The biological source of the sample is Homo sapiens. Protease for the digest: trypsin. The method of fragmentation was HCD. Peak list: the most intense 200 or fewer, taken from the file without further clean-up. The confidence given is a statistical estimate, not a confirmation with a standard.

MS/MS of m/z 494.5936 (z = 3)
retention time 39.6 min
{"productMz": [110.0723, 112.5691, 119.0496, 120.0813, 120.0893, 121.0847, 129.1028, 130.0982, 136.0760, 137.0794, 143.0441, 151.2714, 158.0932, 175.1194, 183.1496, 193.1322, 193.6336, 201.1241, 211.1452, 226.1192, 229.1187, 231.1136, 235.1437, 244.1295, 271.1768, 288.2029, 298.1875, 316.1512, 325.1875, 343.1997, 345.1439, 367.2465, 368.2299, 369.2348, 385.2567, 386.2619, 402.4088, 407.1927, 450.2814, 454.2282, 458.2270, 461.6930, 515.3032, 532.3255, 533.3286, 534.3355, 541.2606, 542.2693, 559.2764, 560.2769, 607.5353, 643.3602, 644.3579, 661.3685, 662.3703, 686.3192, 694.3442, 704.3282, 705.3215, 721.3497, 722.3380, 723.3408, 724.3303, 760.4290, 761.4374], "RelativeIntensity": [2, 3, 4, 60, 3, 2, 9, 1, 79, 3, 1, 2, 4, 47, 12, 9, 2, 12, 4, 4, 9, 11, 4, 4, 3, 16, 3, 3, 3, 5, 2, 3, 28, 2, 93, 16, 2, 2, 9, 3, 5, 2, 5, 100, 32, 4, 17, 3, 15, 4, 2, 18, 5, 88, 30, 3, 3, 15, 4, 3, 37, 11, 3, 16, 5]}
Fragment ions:
| m/z | ion |
|---|---|
| 175.1194 | y1 +R |
| 288.2029 | y2 +L |
| 385.2567 | y3 +P |
| 193.1322 | y3²⁺ |
| 532.3255 | y4 +F |
| 661.3685 | y5 +E |
| 244.1295 | b2 +N(+0.98)K |
| 343.1997 | b3 +V |
| 458.2270 | b4 +D |
| 559.2764 | b5 +T |
| 722.3380 | b6 +Y |
| 158.0932 | y1-NH3 |
| 271.1768 | y2-NH3 |
| 367.2465 | y3-H2O |
| 368.2299 | y3-NH3 |
| 515.3032 | y4-NH3 |
| 643.3602 | y5-H2O |
| 226.1192 | b2-H2O |
| 325.1875 | b3-H2O |
| 541.2606 | b5-H2O |
| 704.3282 | b6-H2O |
| 694.3442 | a6 |
| 183.1496 | PL-CO internal |
| 201.1241 | VE-CO internal |
| 211.1452 | PL internal |
| 229.1187 | VE internal |
| 316.1512 | VDT internal |
| 120.0813 | immonium F |
| 136.0760 | immonium Y |
| 121.0847 | immonium F+i |
| 137.0794 | immonium Y+i |
| 193.6336 | y3²⁺+i |
| 369.2348 | y3-NH3+i |
| 386.2619 | y3+i |
| 533.3286 | y4+i |
| 534.3355 | y4+2i |
| 542.2693 | b5-H2O+i |
| 560.2769 | b5+i |
| 644.3579 | y5-H2O+i |
| 662.3703 | y5+i |
| 723.3408 | b6+i |
Candidate peptides:
1. N(+0.98)KVDTYVEFPLR | 0.99
Modified residues: deamidation on N1; Elemental formula: C68H104N16O21; Theoretical neutral mass: 1480.7562 Da; Matched intensity: 89%; Source protein: Ubiquitin carboxyl-terminal hydrolase 3 (USP3, Q9Y6I4); Order taken from the database: N1-K2